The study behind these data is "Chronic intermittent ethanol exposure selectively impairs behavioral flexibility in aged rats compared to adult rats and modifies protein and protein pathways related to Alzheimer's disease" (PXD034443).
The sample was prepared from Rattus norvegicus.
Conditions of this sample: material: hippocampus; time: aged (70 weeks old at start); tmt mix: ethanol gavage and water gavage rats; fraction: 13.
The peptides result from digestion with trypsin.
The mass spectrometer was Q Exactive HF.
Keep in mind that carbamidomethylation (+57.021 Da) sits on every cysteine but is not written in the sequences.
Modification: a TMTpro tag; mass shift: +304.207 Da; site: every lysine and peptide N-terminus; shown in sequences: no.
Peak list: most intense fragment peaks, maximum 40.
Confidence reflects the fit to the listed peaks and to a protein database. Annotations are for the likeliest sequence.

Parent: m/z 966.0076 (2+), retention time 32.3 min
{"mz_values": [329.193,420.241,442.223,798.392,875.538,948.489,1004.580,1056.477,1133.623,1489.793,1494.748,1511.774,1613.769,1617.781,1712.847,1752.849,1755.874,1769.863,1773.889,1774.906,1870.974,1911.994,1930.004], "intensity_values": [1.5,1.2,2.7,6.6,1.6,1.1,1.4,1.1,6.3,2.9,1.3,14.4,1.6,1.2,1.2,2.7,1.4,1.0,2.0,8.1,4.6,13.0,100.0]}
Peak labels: 329.193 y3; 875.538 y5; 1004.580 y6; 1133.623 y7; 1489.793 y11; 442.223 b1; 798.392 b5; 1056.477 b7
Putative peptide: DGALDEENKPGR with a sodium ion in place of a proton (+21.982 Da); the site is not settled - about even, 40%; other - about even, 60%
Neutral mass: 1930.001 Da